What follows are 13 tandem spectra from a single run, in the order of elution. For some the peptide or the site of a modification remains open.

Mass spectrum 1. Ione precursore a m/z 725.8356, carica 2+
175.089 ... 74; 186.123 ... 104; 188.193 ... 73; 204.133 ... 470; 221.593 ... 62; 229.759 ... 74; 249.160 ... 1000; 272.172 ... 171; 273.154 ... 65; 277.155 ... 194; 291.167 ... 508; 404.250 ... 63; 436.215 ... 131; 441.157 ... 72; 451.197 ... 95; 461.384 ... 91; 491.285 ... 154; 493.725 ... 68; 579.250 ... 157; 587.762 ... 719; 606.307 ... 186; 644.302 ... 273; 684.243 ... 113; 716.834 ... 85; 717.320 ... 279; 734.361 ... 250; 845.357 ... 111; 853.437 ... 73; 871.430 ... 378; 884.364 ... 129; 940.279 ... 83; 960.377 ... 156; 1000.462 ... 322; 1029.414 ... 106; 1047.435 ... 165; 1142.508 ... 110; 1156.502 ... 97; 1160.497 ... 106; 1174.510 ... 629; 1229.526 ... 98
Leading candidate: YIC(pam)EHQDSISGK (confidence 99%)
Formula: C61H95N17O22S | Mass error: +0.6 ppm | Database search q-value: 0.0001
Peak assignments: [(186.123, "y2-H2O"), (204.133, "y2"), (249.160, "a2"), (273.154, "y3-H2O"), (277.155, "b2"), (291.167, "y3"), (404.250, "y4"), (436.215, "y8++"), (441.157, "internal C(pam)EH"), (451.197, "b3"), (491.285, "y5"), (579.250, "y10-NH3++"), (587.762, "y10++"), (606.307, "y6"), (644.302, "y11++"), (716.834, "parent-H2O++"), (717.320, "parent-NH3++"), (734.361, "y7"), (845.357, "b6"), (871.430, "y8"), (960.377, "b7"), (1000.462, "y9"), (1029.414, "b8-H2O"), (1047.435, "b8"), (1142.508, "b9-H2O"), (1156.502, "y10-H2O"), (1160.497, "b9"), (1174.510, "y10"), (1229.526, "b10-H2O")]

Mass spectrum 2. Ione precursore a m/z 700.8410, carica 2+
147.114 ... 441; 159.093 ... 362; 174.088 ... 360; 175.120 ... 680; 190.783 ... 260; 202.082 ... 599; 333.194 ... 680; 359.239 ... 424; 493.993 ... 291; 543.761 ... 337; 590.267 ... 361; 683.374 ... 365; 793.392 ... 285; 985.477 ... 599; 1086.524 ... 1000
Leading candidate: NSLTC(pam)QHGGVWK (confidence 99%)
Formula: C60H93N19O18S | Mass error: +0.6 ppm | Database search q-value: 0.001
Peak assignments: [(147.114, "y1"), (159.093, "immonium W"), (174.088, "a2"), (202.082, "b2"), (333.194, "y2"), (543.761, "y9++"), (590.267, "b5"), (683.374, "y6"), (985.477, "y8"), (1086.524, "y9")]

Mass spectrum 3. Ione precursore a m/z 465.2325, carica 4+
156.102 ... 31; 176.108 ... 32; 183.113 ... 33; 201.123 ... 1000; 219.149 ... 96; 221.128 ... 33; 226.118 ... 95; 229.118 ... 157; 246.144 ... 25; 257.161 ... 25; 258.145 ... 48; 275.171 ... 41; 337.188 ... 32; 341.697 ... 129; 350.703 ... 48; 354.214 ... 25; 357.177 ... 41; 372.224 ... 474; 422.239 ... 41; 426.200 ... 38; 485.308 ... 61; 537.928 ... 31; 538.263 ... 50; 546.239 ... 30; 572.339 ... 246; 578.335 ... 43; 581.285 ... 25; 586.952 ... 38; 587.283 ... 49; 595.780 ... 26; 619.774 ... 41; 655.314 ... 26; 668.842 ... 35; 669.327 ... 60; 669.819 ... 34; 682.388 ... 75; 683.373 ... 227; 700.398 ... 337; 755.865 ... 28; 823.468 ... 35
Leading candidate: VFTC(pam)HVEHQQGVFQK (confidence 90%)
Formula: C83H124N24O23S | Mass error: +0.9 ppm | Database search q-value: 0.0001
Peak assignments: [(219.149, "a2"), (257.161, "y2-H2O"), (258.145, "y2-NH3"), (275.171, "y2"), (422.239, "y3"), (537.928, "y13+++"), (538.263, "y13+++ M+1"), (578.335, "y5"), (586.952, "y14+++"), (587.283, "y14+++ M+1"), (668.842, "y11++"), (755.865, "y12++")]
Apparently also in the isolation window: DIQSLPQK [z=2] - b2 229.118, b3 357.177, y3 372.224, y4 485.308, y5 572.339, y6 700.398

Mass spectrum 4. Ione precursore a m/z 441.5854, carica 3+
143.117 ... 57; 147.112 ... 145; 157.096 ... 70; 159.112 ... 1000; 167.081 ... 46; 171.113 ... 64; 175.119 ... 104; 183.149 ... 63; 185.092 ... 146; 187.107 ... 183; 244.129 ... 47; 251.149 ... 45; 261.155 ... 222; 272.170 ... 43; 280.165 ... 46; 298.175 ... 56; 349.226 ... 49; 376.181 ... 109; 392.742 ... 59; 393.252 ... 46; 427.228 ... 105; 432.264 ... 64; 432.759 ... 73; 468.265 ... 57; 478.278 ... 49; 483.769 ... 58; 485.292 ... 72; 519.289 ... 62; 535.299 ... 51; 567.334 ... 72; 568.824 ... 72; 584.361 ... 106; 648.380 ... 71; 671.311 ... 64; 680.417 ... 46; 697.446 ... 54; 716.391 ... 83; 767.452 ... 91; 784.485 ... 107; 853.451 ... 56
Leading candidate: VGALHGITDLAQK (confidence 90%)
Formula: C58H99N17O18 | Mass error: -0.8 ppm | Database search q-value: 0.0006
Peak assignments: [(147.112, "y1"), (157.096, "b2"), (478.278, "b5"), (535.299, "b6"), (648.380, "b7")]

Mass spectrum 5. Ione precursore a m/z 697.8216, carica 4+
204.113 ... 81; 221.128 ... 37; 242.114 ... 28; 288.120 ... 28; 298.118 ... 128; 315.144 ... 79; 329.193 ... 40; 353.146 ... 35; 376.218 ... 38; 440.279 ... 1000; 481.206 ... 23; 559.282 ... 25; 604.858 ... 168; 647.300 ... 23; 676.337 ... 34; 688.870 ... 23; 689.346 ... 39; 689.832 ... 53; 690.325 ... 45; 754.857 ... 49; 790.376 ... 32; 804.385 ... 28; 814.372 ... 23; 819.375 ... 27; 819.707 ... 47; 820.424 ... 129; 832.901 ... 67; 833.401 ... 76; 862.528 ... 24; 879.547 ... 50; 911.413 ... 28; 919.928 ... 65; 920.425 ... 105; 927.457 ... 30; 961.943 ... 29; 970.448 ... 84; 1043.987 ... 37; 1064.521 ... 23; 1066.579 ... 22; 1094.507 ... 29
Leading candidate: WQQGTTFTC(pam)GVMHEALHNHYTQK (confidence 99%)
Formula: C122H178N36O36S2 | Mass error: -2.6 ppm | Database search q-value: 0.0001
Peak assignments: [(298.118, "b2-NH3"), (315.144, "b2"), (376.218, "y3"), (647.300, "y16+++"), (676.337, "y5"), (689.346, "y11++"), (754.857, "y12++"), (790.376, "y6"), (804.385, "y13++"), (832.901, "y14++"), (833.401, "y14++ M+1"), (911.413, "y15-NH3++"), (919.928, "y15++"), (920.425, "y15++ M+1"), (927.457, "y7"), (961.943, "y16-NH3++"), (970.448, "y16++"), (1043.987, "y17++"), (1094.507, "y18++")]

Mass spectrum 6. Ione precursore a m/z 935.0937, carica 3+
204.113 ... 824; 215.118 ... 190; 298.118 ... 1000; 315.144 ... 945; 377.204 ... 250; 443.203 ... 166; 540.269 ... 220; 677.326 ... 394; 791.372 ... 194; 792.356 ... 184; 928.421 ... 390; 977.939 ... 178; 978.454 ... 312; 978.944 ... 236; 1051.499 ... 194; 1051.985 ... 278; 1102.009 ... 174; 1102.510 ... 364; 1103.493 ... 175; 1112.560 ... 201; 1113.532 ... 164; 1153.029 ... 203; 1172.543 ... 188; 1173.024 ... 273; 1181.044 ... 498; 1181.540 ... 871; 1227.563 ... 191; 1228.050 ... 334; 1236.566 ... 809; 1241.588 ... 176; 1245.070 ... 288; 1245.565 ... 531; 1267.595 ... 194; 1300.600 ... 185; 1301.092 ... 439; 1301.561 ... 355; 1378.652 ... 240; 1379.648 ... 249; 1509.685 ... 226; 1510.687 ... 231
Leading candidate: WQQGTTFTC(pam)AVMHEALHNHYTEK (confidence 99%)
Formula: C123H179N35O37S2 | Mass error: -1.8 ppm | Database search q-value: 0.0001
Peak assignments: [(298.118, "b2-NH3"), (315.144, "b2"), (377.204, "y3"), (443.203, "b3"), (540.269, "y4"), (677.326, "y5"), (791.372, "y6"), (928.421, "y7"), (977.939, "y16++"), (1051.499, "y17++"), (1102.009, "y18++"), (1102.510, "y18++ M+1"), (1112.560, "y9"), (1172.543, "y20-NH3++"), (1181.044, "y20++"), (1181.540, "y20++ M+1"), (1236.566, "y21-NH3++"), (1241.588, "y10"), (1245.070, "y21++"), (1245.565, "y21++ M+1"), (1300.600, "y22-NH3++"), (1301.092, "y22-NH3++ M+1"), (1378.652, "y11"), (1379.648, "y11 M+1"), (1509.685, "y12"), (1510.687, "y12 M+1")]

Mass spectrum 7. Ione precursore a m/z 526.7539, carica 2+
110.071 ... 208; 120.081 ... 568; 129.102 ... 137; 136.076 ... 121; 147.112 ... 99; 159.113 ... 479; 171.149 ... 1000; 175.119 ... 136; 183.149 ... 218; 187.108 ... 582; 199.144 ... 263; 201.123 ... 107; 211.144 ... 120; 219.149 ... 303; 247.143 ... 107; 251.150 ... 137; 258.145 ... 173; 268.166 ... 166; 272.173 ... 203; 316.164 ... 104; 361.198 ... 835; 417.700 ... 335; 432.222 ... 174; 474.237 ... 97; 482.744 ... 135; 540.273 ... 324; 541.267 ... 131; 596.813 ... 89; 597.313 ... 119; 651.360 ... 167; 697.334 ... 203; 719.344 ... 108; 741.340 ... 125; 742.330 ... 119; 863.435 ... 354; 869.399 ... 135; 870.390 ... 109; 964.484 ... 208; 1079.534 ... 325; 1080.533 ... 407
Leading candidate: SLGESFNGNK (confidence 90%)
Formula: C44H69N13O17 | Mass error: -0.2 ppm | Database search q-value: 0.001
Peak assignments: [(120.081, "immonium F"), (129.102, "y1-H2O"), (147.112, "y1"), (201.123, "b2"), (258.145, "b3"), (432.222, "y4"), (474.237, "y9-H2O++")]

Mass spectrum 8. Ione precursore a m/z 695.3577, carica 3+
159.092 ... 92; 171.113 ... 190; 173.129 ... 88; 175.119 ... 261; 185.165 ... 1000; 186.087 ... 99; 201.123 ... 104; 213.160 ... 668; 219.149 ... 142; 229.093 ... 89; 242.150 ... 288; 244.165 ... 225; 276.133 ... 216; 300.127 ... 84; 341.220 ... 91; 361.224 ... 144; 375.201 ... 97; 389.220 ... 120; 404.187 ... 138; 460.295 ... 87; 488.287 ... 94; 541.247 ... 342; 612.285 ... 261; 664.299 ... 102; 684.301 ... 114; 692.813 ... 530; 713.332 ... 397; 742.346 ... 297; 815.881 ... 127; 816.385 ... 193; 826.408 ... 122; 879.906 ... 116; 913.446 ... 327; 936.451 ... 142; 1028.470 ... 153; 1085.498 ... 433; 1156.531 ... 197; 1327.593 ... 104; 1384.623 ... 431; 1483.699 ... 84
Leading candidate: LVLGAFVGGNAGDSLTAHNDR (confidence 99%)
Formula: C89H142N28O30 | Mass error: +3.2 ppm | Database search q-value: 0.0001
Peak assignments: [(171.113, "internal LG"), (173.129, "internal SL-CO"), (175.119, "y1"), (185.165, "a2"), (186.087, "internal NA"), (201.123, "internal SL"), (213.160, "b2"), (229.093, "internal GGN"), (242.150, "internal LGA"), (276.133, "internal GAF"), (300.127, "internal GGNA"), (341.220, "internal VLGA"), (375.201, "internal GAFV"), (389.220, "internal LGAF"), (404.187, "y3"), (541.247, "y4"), (612.285, "y5"), (664.299, "y13++"), (684.301, "y14-NH3++"), (692.813, "y14++"), (713.332, "y6"), (742.346, "y15++"), (815.881, "y16++"), (816.385, "y16++ M+1"), (826.408, "y7"), (879.906, "y18++"), (913.446, "y8"), (936.451, "y19++"), (1028.470, "y9"), (1085.498, "y10"), (1156.531, "y11"), (1327.593, "y13"), (1384.623, "y14"), (1483.699, "y15")]

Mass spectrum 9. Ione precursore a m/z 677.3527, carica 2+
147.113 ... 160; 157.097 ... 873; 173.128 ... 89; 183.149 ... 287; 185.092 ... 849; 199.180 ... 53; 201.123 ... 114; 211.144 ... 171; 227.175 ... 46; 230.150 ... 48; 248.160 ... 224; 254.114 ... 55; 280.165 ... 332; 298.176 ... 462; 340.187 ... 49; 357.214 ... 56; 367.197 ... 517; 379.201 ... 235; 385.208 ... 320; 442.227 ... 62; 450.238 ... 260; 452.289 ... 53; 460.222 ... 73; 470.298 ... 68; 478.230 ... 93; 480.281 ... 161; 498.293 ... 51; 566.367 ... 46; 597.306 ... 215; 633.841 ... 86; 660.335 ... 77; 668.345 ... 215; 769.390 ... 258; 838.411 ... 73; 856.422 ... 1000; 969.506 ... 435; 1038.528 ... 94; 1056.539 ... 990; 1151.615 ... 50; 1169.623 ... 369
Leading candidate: SPSILSTAHSTPR (confidence 75%) / something unlisted (confidence 25%)
Peak assignments: [(157.097, "a2"), (173.128, "internal SI-CO"), (185.092, "b2"), (199.180, "internal IL-CO"), (201.123, "internal SI"), (227.175, "internal IL"), (254.114, "b3-H2O"), (280.165, "internal PSI-H2O"), (298.176, "internal PSI"), (357.214, "a4"), (367.197, "b4-H2O"), (385.208, "b4"), (470.298, "a5"), (480.281, "b5-H2O"), (498.293, "b5"), (597.306, "y5"), (633.841, "y12++"), (668.345, "y6"), (769.390, "y7"), (838.411, "y8-H2O"), (856.422, "y8"), (969.506, "y9"), (1151.615, "y11-H2O"), (1169.623, "y11")]

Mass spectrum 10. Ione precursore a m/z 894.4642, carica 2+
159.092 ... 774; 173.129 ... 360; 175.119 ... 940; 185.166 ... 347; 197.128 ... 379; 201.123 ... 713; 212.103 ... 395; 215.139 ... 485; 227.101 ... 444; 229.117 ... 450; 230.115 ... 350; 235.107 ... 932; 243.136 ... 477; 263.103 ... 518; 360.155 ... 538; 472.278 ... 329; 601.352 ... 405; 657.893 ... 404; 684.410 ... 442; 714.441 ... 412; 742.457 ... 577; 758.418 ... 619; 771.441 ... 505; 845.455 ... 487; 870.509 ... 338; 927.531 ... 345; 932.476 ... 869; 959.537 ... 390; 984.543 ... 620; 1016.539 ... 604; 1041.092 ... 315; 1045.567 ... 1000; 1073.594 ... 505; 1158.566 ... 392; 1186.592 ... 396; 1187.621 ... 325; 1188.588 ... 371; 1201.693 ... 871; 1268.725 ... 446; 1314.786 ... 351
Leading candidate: MLDLQAAC(pam)LRQVEAR (confidence 90%)
Formula: C74H130N24O23S2 | Mass error: -2.4 ppm | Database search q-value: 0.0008
Peak assignments: [(175.119, "y1"), (360.155, "b3"), (758.418, "y6"), (1186.592, "b10"), (1187.621, "y10")]

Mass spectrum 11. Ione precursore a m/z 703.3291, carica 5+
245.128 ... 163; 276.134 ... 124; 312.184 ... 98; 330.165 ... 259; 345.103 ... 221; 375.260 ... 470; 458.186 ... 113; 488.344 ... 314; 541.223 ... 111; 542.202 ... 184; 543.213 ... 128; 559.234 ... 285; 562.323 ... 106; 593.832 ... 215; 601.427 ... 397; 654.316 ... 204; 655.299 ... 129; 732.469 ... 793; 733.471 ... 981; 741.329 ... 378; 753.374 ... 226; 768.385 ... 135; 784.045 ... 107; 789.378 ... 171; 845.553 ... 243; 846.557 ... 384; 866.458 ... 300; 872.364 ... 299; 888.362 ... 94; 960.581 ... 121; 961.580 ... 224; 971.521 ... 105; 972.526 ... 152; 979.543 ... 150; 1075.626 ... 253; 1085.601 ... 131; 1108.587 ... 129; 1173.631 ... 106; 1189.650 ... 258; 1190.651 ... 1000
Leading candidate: HLNFNDMFQPFFDM(ox)IHQAQQAM(ox)NLHLHR (confidence 25%) / HLNFNDM(ox)FQPFFDMIHQAQQAM(ox)NLHLHR (confidence 20%) / HLNFNDM(ox)FQPFFDM(ox)IHQAQQAMNLHLHR (confidence 15%) / something unlisted (confidence 40%)
Too few site-determining ions to place the modification firmly.
Peak assignments under the best match: [(312.184, "y2"), (562.323, "y4"), (741.329, "b6"), (789.378, "y19+++"), (872.364, "b7")]

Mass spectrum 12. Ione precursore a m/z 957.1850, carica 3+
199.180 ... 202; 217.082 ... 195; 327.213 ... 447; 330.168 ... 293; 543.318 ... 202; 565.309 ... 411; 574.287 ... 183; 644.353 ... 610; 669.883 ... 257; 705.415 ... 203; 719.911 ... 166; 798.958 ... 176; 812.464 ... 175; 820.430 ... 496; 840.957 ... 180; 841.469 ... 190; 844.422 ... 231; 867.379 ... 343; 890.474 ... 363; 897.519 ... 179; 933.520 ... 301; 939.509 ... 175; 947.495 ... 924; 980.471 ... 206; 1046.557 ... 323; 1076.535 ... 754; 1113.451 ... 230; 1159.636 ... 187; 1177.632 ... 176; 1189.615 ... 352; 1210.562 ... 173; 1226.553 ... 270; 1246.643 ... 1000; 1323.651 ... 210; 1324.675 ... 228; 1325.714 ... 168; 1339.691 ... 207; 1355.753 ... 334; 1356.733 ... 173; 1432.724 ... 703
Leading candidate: AVRPGYPKLIQDVWGIEGPIDAAFTR (confidence 90%)
Formula: C133H205N35O36 | Mass error: +1.6 ppm | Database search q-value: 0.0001
Peak assignments: [(327.213, "b3"), (565.309, "y5"), (644.353, "b6"), (669.883, "b12++"), (812.464, "b14++"), (840.957, "b15++"), (890.474, "y8"), (897.519, "b16++"), (947.495, "y9"), (1076.535, "y10"), (1189.615, "y11"), (1246.643, "y12"), (1339.691, "b25-NH3++"), (1432.724, "y13")]
Apparently also in the isolation window: DSYLILETLPTEYDSR [z=2] - y7 867.379, y8 980.471, y10 1210.562, y11 1323.651

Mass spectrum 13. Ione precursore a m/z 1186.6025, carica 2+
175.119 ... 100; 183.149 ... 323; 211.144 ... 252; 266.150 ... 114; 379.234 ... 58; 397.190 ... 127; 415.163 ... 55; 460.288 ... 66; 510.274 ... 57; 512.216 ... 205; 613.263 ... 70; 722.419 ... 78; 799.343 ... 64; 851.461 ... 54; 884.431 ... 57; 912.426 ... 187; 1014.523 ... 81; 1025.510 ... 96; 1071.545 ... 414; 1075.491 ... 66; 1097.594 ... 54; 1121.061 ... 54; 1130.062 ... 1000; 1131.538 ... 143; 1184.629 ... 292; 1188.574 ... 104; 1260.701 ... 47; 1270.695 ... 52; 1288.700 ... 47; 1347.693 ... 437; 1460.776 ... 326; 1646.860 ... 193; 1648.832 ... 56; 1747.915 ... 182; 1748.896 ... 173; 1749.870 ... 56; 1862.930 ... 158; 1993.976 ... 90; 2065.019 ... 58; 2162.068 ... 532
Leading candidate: IPPAMDTWLYLGYEYVTAIR (confidence 99%)
Formula: C113H166N24O30S | Mass error: -0.8 ppm | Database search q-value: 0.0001
Peak assignments: [(175.119, "y1"), (183.149, "a2"), (211.144, "b2"), (266.150, "internal PPA"), (379.234, "b4"), (397.190, "internal PPAM"), (415.163, "internal PAMD"), (460.288, "y4"), (510.274, "b5"), (512.216, "internal PPAMD"), (613.263, "internal PPAMDT"), (722.419, "y6"), (851.461, "y7"), (884.431, "a8"), (912.426, "b8"), (1014.523, "y8"), (1025.510, "b9"), (1071.545, "y9"), (1121.061, "y19-H2O++"), (1130.062, "y19++"), (1184.629, "y10"), (1188.574, "b10"), (1347.693, "y11"), (1460.776, "y12"), (1646.860, "y13"), (1747.915, "y14"), (1862.930, "y15"), (1993.976, "y16"), (2065.019, "y17"), (2162.068, "y18")]

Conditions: Proteolysis was carried out with trypsin. Spectra from Orbitrap Exploris 240, fragmentation method HCD.